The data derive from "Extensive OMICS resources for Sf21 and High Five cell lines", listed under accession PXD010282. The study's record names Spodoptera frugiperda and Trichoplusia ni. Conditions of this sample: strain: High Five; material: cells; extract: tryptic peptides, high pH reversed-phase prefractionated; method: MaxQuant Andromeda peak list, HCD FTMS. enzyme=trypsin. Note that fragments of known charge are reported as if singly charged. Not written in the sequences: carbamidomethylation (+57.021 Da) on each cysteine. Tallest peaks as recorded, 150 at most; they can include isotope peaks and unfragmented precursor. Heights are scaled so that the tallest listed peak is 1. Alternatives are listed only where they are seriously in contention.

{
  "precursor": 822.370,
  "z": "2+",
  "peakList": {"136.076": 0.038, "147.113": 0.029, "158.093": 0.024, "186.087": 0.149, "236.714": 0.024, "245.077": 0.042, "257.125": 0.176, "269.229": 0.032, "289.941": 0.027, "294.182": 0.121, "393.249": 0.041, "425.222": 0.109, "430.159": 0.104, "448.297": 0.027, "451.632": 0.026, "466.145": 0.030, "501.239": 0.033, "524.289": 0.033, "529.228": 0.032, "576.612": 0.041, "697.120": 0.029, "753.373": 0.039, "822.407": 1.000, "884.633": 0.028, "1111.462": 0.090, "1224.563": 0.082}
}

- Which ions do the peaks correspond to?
  147.113 y1 +K | 425.222 y3 +FM | 524.289 y4 +V | 1111.462 y9 | 1224.563 y10 +L | 186.087 b2 +NA | 257.125 b3 +A | 158.093 a2 | 245.077 int ED | 136.076 immonium Y

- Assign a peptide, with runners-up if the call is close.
  NAAYLNEDNDVFMK [99%]

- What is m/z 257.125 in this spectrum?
  The ion at m/z 257.125 is b3, corresponding to the first 3 residues (NAA), charge 1+.

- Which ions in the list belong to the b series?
  b2 and b3.